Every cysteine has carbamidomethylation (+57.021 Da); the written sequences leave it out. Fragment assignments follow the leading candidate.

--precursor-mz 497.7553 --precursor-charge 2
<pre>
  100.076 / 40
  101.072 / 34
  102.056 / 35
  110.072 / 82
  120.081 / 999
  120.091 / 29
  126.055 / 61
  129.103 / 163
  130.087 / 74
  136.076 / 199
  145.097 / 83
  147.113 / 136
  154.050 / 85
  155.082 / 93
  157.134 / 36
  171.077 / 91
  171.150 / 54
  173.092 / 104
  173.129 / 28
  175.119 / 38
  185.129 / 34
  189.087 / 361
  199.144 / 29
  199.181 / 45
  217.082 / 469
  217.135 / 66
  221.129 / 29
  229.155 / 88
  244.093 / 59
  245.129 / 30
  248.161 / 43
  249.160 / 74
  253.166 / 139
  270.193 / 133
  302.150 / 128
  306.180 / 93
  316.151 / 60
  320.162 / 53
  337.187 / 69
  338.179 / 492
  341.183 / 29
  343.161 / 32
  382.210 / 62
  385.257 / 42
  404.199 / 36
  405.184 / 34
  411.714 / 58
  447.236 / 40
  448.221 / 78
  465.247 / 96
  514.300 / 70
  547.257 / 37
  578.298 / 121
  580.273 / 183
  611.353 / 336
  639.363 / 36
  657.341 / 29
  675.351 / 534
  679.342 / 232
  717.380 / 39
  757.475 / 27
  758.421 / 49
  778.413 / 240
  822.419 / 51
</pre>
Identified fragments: 147.113 (y(1) +K), 578.298 (y(5)), 675.351 (y(6) +P), 338.179 (y(6)++), 822.419 (y(7) +F), 411.714 (y(7)++), 173.092 (b(2) +AT), 320.162 (b(3) +F), 129.103 (y(1)-H2O), 130.087 (y(1)-NH3), 404.199 (y(3)-H2O), 405.184 (y(3)-NH3), 514.300 (y(5)-CH4SO), 611.353 (y(6)-CH4SO), 306.180 (y(6)-CH4SO++), 758.421 (y(7)-CH4SO), 155.082 (b(2)-H2O), 302.150 (b(3)-H2O), 145.097 (a(2)), 382.210 (int. PGVQ), 101.072 (imm. Q), 120.081 (imm. F)
Top candidate: ATFPGVQM(ox)K
Conf.: 0.99
Mods: oxidation on M8
Chemical formula: C44H71N11O13S
Backbone bonds with an ion: 4 of 8
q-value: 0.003
Protein match: Pyruvate decarboxylase (PDC11, P83779)
Measured neutral mass: 993.496 Da
Peptide ends: one end was not made by the enzyme
Order taken from the database: A1-T2, G5-M8

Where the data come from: The protein sample was treated with trypsin for digestion. Tandem mass spectra were obtained by HCD.